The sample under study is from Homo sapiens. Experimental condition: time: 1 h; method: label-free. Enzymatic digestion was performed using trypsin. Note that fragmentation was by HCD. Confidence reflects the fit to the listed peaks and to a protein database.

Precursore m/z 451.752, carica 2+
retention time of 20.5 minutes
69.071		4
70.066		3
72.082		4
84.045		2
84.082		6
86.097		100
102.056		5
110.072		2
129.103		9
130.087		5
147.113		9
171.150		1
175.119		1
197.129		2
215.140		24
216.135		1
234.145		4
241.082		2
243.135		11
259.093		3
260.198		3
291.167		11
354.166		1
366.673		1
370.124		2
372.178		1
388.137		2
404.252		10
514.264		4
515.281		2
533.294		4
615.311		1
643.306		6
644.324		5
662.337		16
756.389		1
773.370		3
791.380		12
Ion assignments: 147.113: y1, 260.198: y2, 259.093: b2, 388.137: b3, 643.306: b5, 756.389: b6, 129.103: y1-H2O, 130.087: y1-NH3, 241.082: b2-H2O, 370.124: b3-H2O, 102.056: a1, 615.311: a5, 514.264: EERV internal, 72.082: immonium V, 84.045: immonium E-H2O, 84.082: immonium K-NH3, 86.097: immonium L/I
Possible identities:
1) EEERVLK (weak, 50%)
2) RLDEELK (very weak, 5%)
3) none of these (weak, 45%)